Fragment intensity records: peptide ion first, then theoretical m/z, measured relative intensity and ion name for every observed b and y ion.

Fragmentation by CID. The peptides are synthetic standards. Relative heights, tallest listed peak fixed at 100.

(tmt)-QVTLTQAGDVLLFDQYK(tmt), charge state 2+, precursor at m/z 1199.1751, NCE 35
pic 358.229 intensité 16.0 b1
pic 376.276 intensité 13.0 y1
pic 457.297 intensité 20.0 b2
pic 539.339 intensité 17.0 y2
pic 558.345 intensité 29.0 b3
pic 667.398 intensité 88.0 y3
pic 671.429 intensité 39.0 b4
pic 749.411 intensité 2.0 y11^2+
pic 772.477 intensité 39.0 b5
pic 782.425 intensité 40.0 y4
pic 863.964 intensité 1.0 y13^2+
pic 900.535 intensité 47.0 b6
pic 929.493 intensité 68.0 y5
pic 971.030 intensité 7.0 y15^2+
pic 971.572 intensité 61.0 b7
pic 1020.564 intensité 3.0 y16^2+
pic 1028.594 intensité 13.0 b8
pic 1042.577 intensité 58.0 y6
pic 1143.621 intensité 100.0 b9
pic 1155.661 intensité 64.0 y7
pic 1242.689 intensité 60.0 b10
pic 1254.729 intensité 84.0 y8
pic 1355.773 intensité 48.0 b11
pic 1369.756 intensité 21.0 y9
pic 1426.778 intensité 77.0 y10
pic 1468.857 intensité 45.0 b12
pic 1497.815 intensité 57.0 y11
pic 1615.926 intensité 25.0 b13
pic 1625.874 intensité 26.0 y12
pic 1726.921 intensité 65.0 y13
pic 1730.953 intensité 90.0 b14
pic 1840.005 intensité 24.0 y14
pic 1859.011 intensité 10.0 b15
pic 1941.053 intensité 24.0 y15

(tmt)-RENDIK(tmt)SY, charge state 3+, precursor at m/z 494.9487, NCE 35
pic 182.081 intensité 4.0 y1
pic 193.639 intensité 2.0 b1^2+
pic 258.161 intensité 4.0 b2^2+
pic 269.113 intensité 6.0 y2
pic 313.689 intensité 2.0 y3^2+
pic 315.182 intensité 14.0 b3^2+
pic 370.231 intensité 1.0 y4^2+
pic 372.696 intensité 100.0 b4^2+
pic 386.271 intensité 7.0 b1
pic 429.238 intensité 6.0 b5^2+
pic 484.766 intensité 1.0 y6^2+
pic 515.314 intensité 2.0 b2
pic 607.867 intensité 4.0 b6^2+
pic 626.371 intensité 21.0 y3
pic 629.357 intensité 2.0 b3
pic 651.383 intensité 1.0 b7^2+
pic 739.455 intensité 30.0 y4
pic 744.384 intensité 5.0 b4
pic 854.482 intensité 1.0 y5
pic 857.468 intensité 2.0 b5
pic 968.525 intensité 2.0 y6

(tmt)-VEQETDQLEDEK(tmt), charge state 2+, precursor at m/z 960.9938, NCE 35
pic 329.239 intensité 9.0 b1
pic 376.276 intensité 19.0 y1
pic 458.281 intensité 23.0 b2
pic 505.318 intensité 74.0 y2
pic 586.340 intensité 14.0 b3
pic 603.806 intensité 2.0 y8^2+
pic 620.345 intensité 23.0 y3
pic 715.382 intensité 26.0 b4
pic 732.357 intensité 1.0 y10^2+
pic 749.388 intensité 16.0 y4
pic 816.430 intensité 10.0 b5
pic 862.472 intensité 16.0 y5
pic 931.457 intensité 100.0 b6
pic 990.531 intensité 41.0 y6
pic 1059.516 intensité 21.0 b7
pic 1105.557 intensité 15.0 y7
pic 1172.600 intensité 16.0 b8
pic 1206.605 intensité 25.0 y8
pic 1301.642 intensité 20.0 b9
pic 1335.648 intensité 10.0 y9
pic 1416.669 intensité 66.0 b10
pic 1463.706 intensité 8.0 y10
pic 1545.712 intensité 14.0 b11
pic 1592.749 intensité 15.0 y11

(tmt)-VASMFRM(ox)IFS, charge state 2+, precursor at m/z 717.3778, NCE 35
pic 253.118 intensité 3.0 y2
pic 329.239 intensité 20.0 b1
pic 400.276 intensité 9.0 b2
pic 461.263 intensité 20.0 b6^2+
pic 487.308 intensité 8.0 b3
pic 513.238 intensité 2.0 y4
pic 534.780 intensité 9.0 b7^2+
pic 553.262 intensité 1.0 y9^2+
pic 591.322 intensité 45.0 b8^2+
pic 618.348 intensité 15.0 b4
pic 664.856 intensité 100.0 b9^2+
pic 669.339 intensité 28.0 y5
pic 765.417 intensité 6.0 b5
pic 816.407 intensité 5.0 y6
pic 921.518 intensité 8.0 b6
pic 947.448 intensité 3.0 y7
pic 1034.480 intensité 7.0 y8
pic 1105.517 intensité 20.0 y9
pic 1181.637 intensité 5.0 b8

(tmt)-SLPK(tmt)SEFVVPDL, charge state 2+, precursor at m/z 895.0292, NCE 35
pic 317.202 intensité 1.0 b1
pic 344.182 intensité 3.0 y3
pic 430.286 intensité 1.0 b2
pic 443.250 intensité 1.0 y4
pic 550.839 intensité 5.0 b6^2+
pic 624.374 intensité 13.0 b7^2+
pic 673.908 intensité 49.0 b8^2+
pic 723.442 intensité 100.0 b9^2+
pic 736.932 intensité 2.0 y11^2+
pic 771.968 intensité 3.0 b10^2+
pic 818.429 intensité 1.0 y7
pic 829.482 intensité 26.0 b11^2+
pic 884.597 intensité 1.0 b4
pic 1100.672 intensité 1.0 b6
pic 1346.808 intensité 3.0 b8
pic 1359.772 intensité 2.0 y10
pic 1445.877 intensité 5.0 b9

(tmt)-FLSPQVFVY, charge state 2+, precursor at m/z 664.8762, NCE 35
pic 281.150 intensité 42.9 y2
pic 428.218 intensité 28.6 y3
pic 490.323 intensité 14.3 b2
pic 577.355 intensité 14.3 b3
pic 655.345 intensité 42.9 y5
pic 802.466 intensité 14.3 b5
pic 901.534 intensité 100.0 b6
pic 1048.603 intensité 100.0 b7

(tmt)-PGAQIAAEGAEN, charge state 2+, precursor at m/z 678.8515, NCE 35
pic 262.103 intensité 14.0 y2
pic 333.140 intensité 2.0 y3
pic 384.244 intensité 10.0 b2
pic 390.162 intensité 24.0 y4
pic 455.282 intensité 8.0 b3
pic 519.205 intensité 56.0 y5
pic 583.340 intensité 18.0 b4
pic 590.242 intensité 44.0 y6
pic 661.279 intensité 44.0 y7
pic 696.424 intensité 50.0 b5
pic 767.461 intensité 72.0 b6
pic 774.363 intensité 12.0 y8
pic 838.498 intensité 100.0 b7
pic 902.421 intensité 6.0 y9
pic 967.541 intensité 96.0 b8
pic 1024.562 intensité 18.0 b9
pic 1095.600 intensité 52.0 b10
pic 1224.642 intensité 6.0 b11

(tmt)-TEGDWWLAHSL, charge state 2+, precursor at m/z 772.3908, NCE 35
pic 331.218 intensité 1.0 b1
pic 356.193 intensité 17.0 y3
pic 427.230 intensité 8.0 y4
pic 456.740 intensité 1.0 y7^2+
pic 460.260 intensité 5.0 b2
pic 540.314 intensité 7.0 y5
pic 632.309 intensité 38.0 b4
pic 663.327 intensité 87.0 b9^2+
pic 706.843 intensité 88.0 b10^2+
pic 726.393 intensité 4.0 y6
pic 818.388 intensité 15.0 b5
pic 912.473 intensité 15.0 y7
pic 1004.468 intensité 32.0 b6
pic 1084.521 intensité 2.0 y9
pic 1117.552 intensité 46.0 b7
pic 1188.589 intensité 100.0 b8
pic 1213.564 intensité 1.0 y10

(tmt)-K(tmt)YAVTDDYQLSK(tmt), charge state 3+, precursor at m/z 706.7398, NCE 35
pic 294.218 intensité 2.0 b1^2+
pic 376.276 intensité 14.0 y1
pic 411.268 intensité 13.0 b3^2+
pic 460.802 intensité 14.0 b4^2+
pic 463.308 intensité 51.0 y2
pic 511.326 intensité 10.0 b5^2+
pic 568.839 intensité 50.0 b6^2+
pic 576.392 intensité 43.0 y3
pic 587.428 intensité 2.0 b1
pic 626.353 intensité 100.0 b7^2+
pic 750.491 intensité 1.0 b2
pic 771.914 intensité 94.0 b9^2+
pic 821.529 intensité 2.0 b3
pic 828.456 intensité 41.0 b10^2+
pic 867.514 intensité 25.0 y5
pic 871.972 intensité 11.0 b11^2+
pic 920.597 intensité 4.0 b4
pic 982.541 intensité 33.0 y6
pic 1021.645 intensité 1.0 b5
pic 1097.568 intensité 4.0 y7
pic 1136.672 intensité 1.0 b6
pic 1198.615 intensité 5.0 y8
pic 1251.698 intensité 3.0 b7
pic 1297.684 intensité 1.0 y9
pic 1414.762 intensité 3.0 b8

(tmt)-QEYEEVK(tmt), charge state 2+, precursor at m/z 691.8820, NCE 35
pic 358.229 intensité 50.0 b1
pic 376.276 intensité 62.0 y1
pic 475.344 intensité 73.0 y2
pic 487.271 intensité 81.0 b2
pic 604.387 intensité 50.0 y3
pic 650.335 intensité 40.0 b3
pic 733.429 intensité 33.0 y4
pic 779.377 intensité 53.0 b4
pic 896.493 intensité 100.0 y5
pic 908.420 intensité 94.0 b5
pic 1007.488 intensité 71.0 b6
pic 1025.535 intensité 77.0 y6